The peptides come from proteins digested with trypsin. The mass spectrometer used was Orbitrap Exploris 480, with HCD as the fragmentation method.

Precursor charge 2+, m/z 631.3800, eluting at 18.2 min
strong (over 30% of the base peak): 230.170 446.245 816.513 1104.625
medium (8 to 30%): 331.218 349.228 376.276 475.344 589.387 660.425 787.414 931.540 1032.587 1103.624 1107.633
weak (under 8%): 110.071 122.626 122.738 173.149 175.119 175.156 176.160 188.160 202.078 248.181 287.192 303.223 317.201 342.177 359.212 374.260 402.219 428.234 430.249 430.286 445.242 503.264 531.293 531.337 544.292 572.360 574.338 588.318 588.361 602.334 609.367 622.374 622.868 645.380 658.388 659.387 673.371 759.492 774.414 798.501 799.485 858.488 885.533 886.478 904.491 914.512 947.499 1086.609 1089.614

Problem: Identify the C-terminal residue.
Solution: Lysine (K)

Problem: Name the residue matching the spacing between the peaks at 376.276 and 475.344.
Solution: A difference of 99.068 is observed; it matches valine (V), residue mass 99.068.

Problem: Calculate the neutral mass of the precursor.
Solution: The expression (m/z − 1.00728) × 2 evaluates to 1260.745 Da.

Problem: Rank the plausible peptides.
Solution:
1. [+229.1629]-TN[+0.9840]GVANVK[+229.1629]	0.99

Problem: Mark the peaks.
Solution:
446.245  b2
816.513  y6
230.170  whole tag
376.276  y1
931.540  y7
331.218  b1
660.425  y4
787.414  b6
589.387  y3
475.344  y2
622.374  prec-H2O^2
303.223  a1
886.478  b7
602.334  b4
673.371  b5
503.264  b3
622.868  prec-NH3^2
574.338  a4
759.492  y5
858.488  a7
428.234  b2-H2O
914.512  y7-NH3
799.485  y6-NH3
572.360  y3-NH3
645.380  a5
342.177  internal-GVAN

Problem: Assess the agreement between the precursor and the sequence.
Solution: Taking 631.3794 as the calculated m/z, the error equals +0.9 ppm.

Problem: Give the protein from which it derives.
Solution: Multifunctional fusion protein (secD, A0A411DM27, Chryseobacterium indologenes), residues 284 to 291.

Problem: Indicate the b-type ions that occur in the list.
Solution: b1, b2, b3, b4, b5, b6 and b7.